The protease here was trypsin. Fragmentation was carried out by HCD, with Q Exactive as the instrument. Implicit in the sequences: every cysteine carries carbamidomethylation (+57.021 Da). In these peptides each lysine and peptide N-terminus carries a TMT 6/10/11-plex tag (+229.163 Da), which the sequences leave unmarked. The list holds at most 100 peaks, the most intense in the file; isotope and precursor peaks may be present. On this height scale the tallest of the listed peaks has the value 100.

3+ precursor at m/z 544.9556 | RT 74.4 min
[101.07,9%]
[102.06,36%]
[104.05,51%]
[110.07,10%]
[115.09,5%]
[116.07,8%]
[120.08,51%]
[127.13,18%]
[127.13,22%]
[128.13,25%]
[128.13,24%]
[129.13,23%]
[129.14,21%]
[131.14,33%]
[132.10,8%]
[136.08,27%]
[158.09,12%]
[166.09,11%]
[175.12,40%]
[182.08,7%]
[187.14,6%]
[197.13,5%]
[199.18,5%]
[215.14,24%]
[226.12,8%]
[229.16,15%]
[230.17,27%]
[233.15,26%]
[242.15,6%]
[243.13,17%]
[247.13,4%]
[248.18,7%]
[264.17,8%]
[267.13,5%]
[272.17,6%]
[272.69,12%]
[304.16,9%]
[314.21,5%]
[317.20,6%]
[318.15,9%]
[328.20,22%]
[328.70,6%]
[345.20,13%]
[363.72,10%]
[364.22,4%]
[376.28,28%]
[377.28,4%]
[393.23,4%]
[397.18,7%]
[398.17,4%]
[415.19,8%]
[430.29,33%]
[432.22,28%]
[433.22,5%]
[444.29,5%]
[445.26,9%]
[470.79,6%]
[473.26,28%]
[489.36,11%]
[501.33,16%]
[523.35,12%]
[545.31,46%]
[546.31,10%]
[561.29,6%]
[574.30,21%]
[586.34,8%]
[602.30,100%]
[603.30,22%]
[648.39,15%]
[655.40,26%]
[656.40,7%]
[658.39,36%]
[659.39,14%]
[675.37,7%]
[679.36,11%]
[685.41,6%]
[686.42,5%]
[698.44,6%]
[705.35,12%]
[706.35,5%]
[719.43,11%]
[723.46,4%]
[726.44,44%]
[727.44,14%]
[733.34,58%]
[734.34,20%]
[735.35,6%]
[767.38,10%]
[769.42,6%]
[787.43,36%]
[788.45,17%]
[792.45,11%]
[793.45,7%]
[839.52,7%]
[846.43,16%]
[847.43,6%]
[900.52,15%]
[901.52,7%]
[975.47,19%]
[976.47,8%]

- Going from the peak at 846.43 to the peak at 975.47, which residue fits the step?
  The match is glutamate (E): gap 129.04, residue mass 129.04.

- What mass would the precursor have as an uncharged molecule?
  Neutral mass: 1631.845 Da; formula: (m/z − 1.00728) × 3.

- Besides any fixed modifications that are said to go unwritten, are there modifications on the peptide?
  Modifications to report: none.

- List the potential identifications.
  DQEMLELLQER
Reliability: 0.99
Could also be: none

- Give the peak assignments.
  Imm-Q: 101.07
Imm-E: 102.06
Imm-M: 104.05
reporter ion: 127.13
reporter ion: 127.13
reporter ion: 128.13
reporter ion: 128.13
reporter ion: 129.13
reporter ion: 129.14
reporter ion: 131.14
y1-NH3: 158.09
y1: 175.12
whole tag: 230.17
y2: 304.16
a1: 317.20
b1: 345.20
y3-NH3: 415.19
y3: 432.22
y3 M+1: 433.22
a2: 445.26
b2: 473.26
a3: 574.30
b3: 602.30
b3 M+1: 603.30
y5: 658.39
y5 M+1: 659.39
a4: 705.35
a4 M+1: 706.35
b4: 733.34
b4 M+1: 734.34
b4 M+2: 735.35
y6-H2O: 769.42
y6: 787.43
b5: 846.43
b5 M+1: 847.43
y7: 900.52
y7 M+1: 901.52
b6: 975.47
b6 M+1: 976.47

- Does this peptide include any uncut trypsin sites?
  No missed sites.